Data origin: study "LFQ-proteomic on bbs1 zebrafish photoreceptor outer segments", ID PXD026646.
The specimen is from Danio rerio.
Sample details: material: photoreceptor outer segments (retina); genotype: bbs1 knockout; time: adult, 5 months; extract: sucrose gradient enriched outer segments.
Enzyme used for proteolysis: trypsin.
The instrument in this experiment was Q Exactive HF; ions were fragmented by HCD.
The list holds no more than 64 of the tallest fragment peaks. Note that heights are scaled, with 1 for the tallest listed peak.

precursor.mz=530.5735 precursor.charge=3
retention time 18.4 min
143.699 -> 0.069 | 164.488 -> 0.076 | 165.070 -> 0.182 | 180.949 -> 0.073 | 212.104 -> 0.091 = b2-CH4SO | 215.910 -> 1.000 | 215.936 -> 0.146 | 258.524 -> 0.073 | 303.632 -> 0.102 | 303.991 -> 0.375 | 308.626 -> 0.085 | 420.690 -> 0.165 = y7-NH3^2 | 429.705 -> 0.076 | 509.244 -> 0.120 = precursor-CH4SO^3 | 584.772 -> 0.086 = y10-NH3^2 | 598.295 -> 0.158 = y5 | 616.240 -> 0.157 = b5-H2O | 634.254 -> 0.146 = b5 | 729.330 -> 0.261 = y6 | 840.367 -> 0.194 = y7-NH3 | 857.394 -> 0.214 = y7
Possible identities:
1. M(+15.99)QEQTVQMEHQGK (confidence 90%)
Modified residues: oxidation on M1 | Chemical formula: C63H104N20O24S2 | Theoretical neutral mass: 1588.6974 Da | Error: +0.8 ppm | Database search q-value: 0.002 | Organism: Danio rerio | Order not fixed by the main ion series: M1-T5, E9-K13